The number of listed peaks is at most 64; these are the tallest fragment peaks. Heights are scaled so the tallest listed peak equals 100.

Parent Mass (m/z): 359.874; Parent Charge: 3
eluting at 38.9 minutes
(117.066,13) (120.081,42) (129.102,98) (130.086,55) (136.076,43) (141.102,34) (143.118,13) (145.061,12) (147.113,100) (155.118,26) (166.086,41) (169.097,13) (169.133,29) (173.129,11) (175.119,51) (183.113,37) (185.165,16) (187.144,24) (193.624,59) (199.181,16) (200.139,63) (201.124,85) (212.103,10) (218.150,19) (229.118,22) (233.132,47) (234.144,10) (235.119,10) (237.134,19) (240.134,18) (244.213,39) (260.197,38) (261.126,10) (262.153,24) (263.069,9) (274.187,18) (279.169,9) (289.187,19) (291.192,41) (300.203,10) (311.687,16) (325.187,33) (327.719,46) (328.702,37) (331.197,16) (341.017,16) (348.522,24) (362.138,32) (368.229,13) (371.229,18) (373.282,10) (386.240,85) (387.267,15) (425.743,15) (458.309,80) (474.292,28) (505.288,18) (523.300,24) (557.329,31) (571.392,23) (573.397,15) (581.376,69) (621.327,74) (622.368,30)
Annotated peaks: 147.113 = y1 +K, 218.150 = y2 +A, 289.187 = y3 +A, 386.240 = y4 +P, 193.624 = y4^2, 523.300 = y5 +H, 262.153 = y5^2, 622.368 = y6 +V, 311.687 = y6^2, 368.229 = y7^2 +I, 425.743 = y8^2 +D, 129.102 = y1-H2O, 130.086 = y1-NH3, 201.124 = y2-NH3, 200.139 = a2, 240.134 = internal PAA
Peptide call: NLDIVHPAAK 0.99
Elemental formula: C48H80N14O14 | Matched intensity: 36% | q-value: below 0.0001 | Order taken from the database: N1-L2

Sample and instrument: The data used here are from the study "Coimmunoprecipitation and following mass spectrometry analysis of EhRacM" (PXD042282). Sample source (organism): Entamoeba histolytica HM-1:IMSS. Sample conditions: strain: HM-1:IMSS; material: trophozoites; genotype: empty vector (pEhEx-HA mock); treatment: DSP crosslinking; medium: BIS medium; extract: anti-HA co-immunoprecipitation eluate. The digesting enzyme was trypsin. Note that the instrument was Orbitrap Fusion Lumos.